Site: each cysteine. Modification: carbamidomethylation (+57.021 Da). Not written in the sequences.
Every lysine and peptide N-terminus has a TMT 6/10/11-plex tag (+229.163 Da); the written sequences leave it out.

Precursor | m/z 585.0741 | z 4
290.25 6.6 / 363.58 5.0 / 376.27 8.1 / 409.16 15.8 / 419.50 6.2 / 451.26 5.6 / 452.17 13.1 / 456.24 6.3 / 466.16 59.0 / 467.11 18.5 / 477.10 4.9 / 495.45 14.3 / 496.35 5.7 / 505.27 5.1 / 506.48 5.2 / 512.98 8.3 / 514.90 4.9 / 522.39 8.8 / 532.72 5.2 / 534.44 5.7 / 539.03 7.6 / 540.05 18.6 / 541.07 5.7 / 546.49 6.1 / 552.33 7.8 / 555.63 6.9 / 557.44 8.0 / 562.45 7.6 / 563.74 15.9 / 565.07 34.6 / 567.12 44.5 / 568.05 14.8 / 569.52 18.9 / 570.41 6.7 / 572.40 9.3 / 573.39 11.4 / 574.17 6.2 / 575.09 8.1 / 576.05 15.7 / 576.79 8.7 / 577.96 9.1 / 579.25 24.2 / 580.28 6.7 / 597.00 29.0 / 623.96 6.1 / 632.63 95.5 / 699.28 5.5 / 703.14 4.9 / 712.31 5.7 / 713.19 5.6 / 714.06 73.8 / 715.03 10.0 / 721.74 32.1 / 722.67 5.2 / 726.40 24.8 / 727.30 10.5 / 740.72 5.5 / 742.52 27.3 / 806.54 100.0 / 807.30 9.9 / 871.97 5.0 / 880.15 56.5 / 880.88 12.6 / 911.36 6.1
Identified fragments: y3+ +PHR 409.16 | y4+ +G 466.16 | y5+ +I 579.25 | y6+ +F 726.40 | y8+ +GQ 911.36 | y8++ 456.24 | y10++ +AY 573.39 | b6++ 597.00 | b7++ +A 632.63 | b8++ +Y 714.06 | b9++ +G 742.52 | b10++ +Q 806.54 | b11++ +F 880.15 | b15+++ 721.74 | y4+ iso1 467.11 | y5+ iso1 580.28 | y6+ iso1 727.30
Peptide call: KVVYEN[Deamidated]AYGQFIGPHR
Chance of being right: 0.80
Lower-ranked matches: none
Neutral mass: 2336.267 Da

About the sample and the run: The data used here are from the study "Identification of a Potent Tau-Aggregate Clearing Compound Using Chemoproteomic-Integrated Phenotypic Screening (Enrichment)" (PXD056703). Taxon: Homo sapiens. Chemoproteomic target identification for a tau-aggregate clearing compound: SH-SY5Y cells were treated with photoaffinity/alkyne probe compounds with or without excess competitor compound, and probe-labelled proteins were enriched and quantified by TMT multiplexing. The study aims to find the protein targets (e.g. ER thioredoxin-domain proteins) that mediate tau aggregate clearance. Experimental condition: strain: SH-SY5Y; material: cell lysate; extract: streptavidin enrichment of probe-labelled proteins. Protease: trypsin. Data were collected with CID fragmentation on Orbitrap Fusion Lumos. Fragment tolerance: 0.5 m/z.